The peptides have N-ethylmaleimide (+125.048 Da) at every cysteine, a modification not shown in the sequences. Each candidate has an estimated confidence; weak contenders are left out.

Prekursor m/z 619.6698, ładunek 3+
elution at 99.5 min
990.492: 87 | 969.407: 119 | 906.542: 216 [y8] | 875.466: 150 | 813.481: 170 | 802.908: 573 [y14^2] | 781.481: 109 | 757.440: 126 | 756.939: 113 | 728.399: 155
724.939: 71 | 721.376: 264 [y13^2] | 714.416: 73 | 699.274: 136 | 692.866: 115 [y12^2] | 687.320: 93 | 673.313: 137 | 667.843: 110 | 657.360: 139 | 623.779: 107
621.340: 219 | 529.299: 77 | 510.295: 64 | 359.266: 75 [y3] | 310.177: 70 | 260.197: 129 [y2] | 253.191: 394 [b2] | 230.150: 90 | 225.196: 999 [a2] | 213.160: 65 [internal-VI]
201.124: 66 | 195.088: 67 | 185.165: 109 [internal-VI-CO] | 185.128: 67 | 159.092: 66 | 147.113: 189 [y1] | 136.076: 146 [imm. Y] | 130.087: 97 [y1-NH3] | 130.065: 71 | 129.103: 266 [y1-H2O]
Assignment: [Delta:H(2)C(2)]-LLYGPDEHPDHVVVIK
Conf.: long shot
Measured neutral mass: 1855.988 Da

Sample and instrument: The sample was taken from Drosophila melanogaster. Experimental condition: strain: S2R+; material: cells; silac mix: Hakai knockdown (heavy) vs lacZ control knockdown (light), forward. enzyme=trypsin. Spectra from Q Exactive Plus, fragmentation method HCD.